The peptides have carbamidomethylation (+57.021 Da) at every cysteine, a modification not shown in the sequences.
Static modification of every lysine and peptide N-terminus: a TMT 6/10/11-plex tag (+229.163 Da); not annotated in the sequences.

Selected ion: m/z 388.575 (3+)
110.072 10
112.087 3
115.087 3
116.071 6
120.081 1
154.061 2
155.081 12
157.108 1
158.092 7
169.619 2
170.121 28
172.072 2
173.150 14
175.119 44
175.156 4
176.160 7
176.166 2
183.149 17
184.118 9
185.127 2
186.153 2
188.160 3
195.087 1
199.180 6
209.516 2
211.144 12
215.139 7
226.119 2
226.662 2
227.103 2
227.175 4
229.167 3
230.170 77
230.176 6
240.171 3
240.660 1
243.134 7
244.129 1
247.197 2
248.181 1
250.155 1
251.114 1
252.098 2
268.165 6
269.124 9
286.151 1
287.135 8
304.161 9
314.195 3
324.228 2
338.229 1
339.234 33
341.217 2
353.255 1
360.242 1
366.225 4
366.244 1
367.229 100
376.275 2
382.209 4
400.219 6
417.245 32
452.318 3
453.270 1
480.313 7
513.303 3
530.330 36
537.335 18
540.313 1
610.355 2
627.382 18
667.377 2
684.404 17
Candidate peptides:
* HIGPLLER, probability 99%
Theoretical neutral mass: 1162.7025 Da | Protein: Dynein axonemal assembly factor 5 (DNAAF5, Q86Y56) | Measured neutral mass: 1162.703 Da | Order not fixed by the main ion series: none
Peak annotations: 110.07 = imm(H); 112.09 = imm(R-NH3); 155.08 = internal GP; 157.11 = y1-H2O; 158.09 = y1-NH3; 175.12 = y1; 183.15 = internal PL-CO; 184.12 = b1++; 199.18 = internal LL-CO; 211.14 = internal PL; 215.14 = internal LE-CO; 227.18 = internal LL; 230.17 = cleaved tag; 240.66 = b2++; 243.13 = internal LE; 268.17 = internal IGP; 286.15 = y2-H2O; 287.14 = y2-NH3; 304.16 = y2; 314.20 = y5++; 324.23 = internal PLL; 339.23 = a1; 367.23 = b1; 400.22 = y3-NH3; 417.25 = y3; 452.32 = a2; 453.27 = internal PLLE; 480.31 = b2; 513.30 = y4-NH3; 530.33 = y4; 537.34 = b3; 610.36 = y5-NH3; 627.38 = y5; 667.38 = y6-NH3; 684.40 = y6

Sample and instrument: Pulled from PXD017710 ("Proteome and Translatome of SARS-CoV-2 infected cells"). Species: Homo sapiens. Proteolysis was carried out with trypsin. Precursors were fragmented using HCD; instrument: Q Exactive HF.